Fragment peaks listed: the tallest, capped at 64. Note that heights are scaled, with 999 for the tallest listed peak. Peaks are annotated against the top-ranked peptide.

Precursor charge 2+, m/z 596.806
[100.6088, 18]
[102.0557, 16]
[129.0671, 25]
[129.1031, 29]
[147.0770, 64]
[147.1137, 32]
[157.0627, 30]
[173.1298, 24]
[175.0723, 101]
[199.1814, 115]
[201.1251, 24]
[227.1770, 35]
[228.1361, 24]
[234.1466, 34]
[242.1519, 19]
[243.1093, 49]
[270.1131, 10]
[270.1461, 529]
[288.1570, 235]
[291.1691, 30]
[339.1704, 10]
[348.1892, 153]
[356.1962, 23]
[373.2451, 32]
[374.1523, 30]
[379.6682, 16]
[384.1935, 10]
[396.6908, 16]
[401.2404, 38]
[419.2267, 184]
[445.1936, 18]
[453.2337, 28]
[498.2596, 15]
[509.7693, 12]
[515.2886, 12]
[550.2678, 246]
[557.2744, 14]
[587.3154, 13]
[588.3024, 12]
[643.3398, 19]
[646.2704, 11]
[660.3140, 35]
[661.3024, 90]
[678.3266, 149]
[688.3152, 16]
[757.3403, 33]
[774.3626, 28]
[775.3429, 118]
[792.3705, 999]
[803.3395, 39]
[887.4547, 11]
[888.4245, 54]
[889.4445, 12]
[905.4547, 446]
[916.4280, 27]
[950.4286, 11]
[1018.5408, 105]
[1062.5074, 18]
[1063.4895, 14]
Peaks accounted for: 147.11 y1, 234.15 y2, 291.17 y3, 348.19 y4, 419.23 y5, 550.27 y6, 678.33 y7, 792.37 y8, 396.69 y8^2, 905.45 y9, 453.23 y9^2, 1018.54 y10, 509.77 y10^2, 175.07 b2, 288.16 b3, 401.24 b4, 515.29 b5, 643.34 b6, 129.10 y1-H2O, 660.31 y7-H2O, 661.30 y7-NH3, 774.36 y8-H2O, 775.34 y8-NH3, 888.42 y9-NH3, 157.06 b2-H2O, 270.15 b3-H2O, 498.26 b5-NH3, 147.08 a2, 373.25 a4, 129.07 internal AG, 173.13 internal SL-CO, 199.18 internal LI-CO, 201.13 internal SL, 227.18 internal LI, 228.14 internal IN, 243.11 internal NQ, 356.20 internal INQ, 374.15 internal NQM
Best match: SSLINQMAGGSK
Confidence: near certain
Modified residues: none; Elemental formula: C48H85N15O18S; Calculated monoisotopic mass: 1191.5918 Da; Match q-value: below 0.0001; Source protein: Ribosome biogenesis GTPase A (DEACI_0885, A0A8S0XCP4); Protein positions: 133-144; Organism: Acididesulfobacillus acetoxydans; Neutral mass: 1191.597 Da

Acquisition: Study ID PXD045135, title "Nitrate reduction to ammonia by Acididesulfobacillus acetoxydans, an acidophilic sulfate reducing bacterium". Sample from Acididesulfobacillus acetoxydans. Sample details: strain: DSM 29876; material: cells; medium: anoxic basal medium with glycerol and yeast extract; time: mid-exponential phase; treatment: sulfate as electron acceptor (20 mM sulfate). Cleavage enzyme: trypsin. For these measurements the instrument was Orbitrap Exploris 480 and fragmentation was done by HCD.